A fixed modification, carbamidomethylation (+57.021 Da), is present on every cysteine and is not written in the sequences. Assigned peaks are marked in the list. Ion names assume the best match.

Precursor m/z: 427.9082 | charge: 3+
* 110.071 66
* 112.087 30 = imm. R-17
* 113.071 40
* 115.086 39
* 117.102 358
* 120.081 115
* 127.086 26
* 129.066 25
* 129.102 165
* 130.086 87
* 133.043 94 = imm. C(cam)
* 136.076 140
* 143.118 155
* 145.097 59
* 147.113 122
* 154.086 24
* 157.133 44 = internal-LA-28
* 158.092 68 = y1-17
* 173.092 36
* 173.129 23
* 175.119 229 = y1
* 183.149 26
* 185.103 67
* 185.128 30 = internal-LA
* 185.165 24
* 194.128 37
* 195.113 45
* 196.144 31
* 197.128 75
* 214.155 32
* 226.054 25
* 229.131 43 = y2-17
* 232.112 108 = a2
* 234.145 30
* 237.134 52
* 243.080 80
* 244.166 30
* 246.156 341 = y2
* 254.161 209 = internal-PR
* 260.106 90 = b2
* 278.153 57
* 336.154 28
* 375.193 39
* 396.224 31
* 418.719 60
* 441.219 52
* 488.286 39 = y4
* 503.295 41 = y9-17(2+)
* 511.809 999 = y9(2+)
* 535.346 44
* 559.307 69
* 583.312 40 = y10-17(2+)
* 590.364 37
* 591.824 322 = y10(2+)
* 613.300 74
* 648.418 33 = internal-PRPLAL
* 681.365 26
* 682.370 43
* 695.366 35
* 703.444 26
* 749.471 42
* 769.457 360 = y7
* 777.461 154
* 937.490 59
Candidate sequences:
1) VCPRPLALEAR - 99%
Molecular formula: C55H96N18O15S; Mass error: +0.3 ppm; Bonds covered: 6 of 10

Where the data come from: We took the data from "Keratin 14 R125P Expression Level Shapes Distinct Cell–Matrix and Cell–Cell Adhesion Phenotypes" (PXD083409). The sample was sourced from Homo sapiens. Sample details: material: integrin adhesion complexes from keratinocytes; time: 72 h culture; extract: DTBP-crosslinked integrin adhesion complex isolation, in-gel trypsin digestion. Proteins were digested with trypsin. The experiment used Q Exactive HF as its mass spectrometer.